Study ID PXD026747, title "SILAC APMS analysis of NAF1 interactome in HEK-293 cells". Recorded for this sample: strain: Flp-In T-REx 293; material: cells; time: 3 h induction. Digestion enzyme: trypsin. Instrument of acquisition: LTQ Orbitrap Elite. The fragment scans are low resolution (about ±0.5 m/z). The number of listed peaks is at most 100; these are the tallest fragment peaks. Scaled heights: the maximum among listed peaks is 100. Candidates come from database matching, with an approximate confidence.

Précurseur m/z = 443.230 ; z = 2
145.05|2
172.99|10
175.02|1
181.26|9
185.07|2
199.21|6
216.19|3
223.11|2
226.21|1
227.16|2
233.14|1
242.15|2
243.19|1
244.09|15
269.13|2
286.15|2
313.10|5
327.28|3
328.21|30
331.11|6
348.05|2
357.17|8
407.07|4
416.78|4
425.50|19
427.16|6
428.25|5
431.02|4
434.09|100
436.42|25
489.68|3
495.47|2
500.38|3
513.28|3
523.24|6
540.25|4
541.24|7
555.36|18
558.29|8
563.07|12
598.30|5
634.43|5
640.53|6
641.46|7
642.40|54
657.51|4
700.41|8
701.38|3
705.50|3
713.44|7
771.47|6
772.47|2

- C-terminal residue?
  Arginine (R).

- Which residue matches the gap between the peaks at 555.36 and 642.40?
  The residue matching the gap of 87.04 is serine (S), residue mass 87.03.

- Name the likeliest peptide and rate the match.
  DGASNIFR[Label:13C(6)] (confidence 99%)

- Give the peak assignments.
  - 181.26: y1
- 328.21: y2
- 555.36: y4
- 642.40: y5
- 713.44: y6
- 357.17: y6^2+
- 172.99: b2
- 244.09: b3
- 331.11: b4
- 558.29: b6
- 313.10: b4-18
- 427.16: b5-18
- 540.25: b6-18
- 541.24: b6-17
- 145.05: a2
- 216.19: a3
- 434.09: prec-18^2+

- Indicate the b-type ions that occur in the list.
  b2, b3, b4 and b6.

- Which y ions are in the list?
  y1, y2, y4, y5 and y6.

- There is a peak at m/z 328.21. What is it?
  m/z: 328.21 | Ion: y2 | Description: the last 2 residues (FR), charge 1+

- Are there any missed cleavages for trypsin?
  There are none.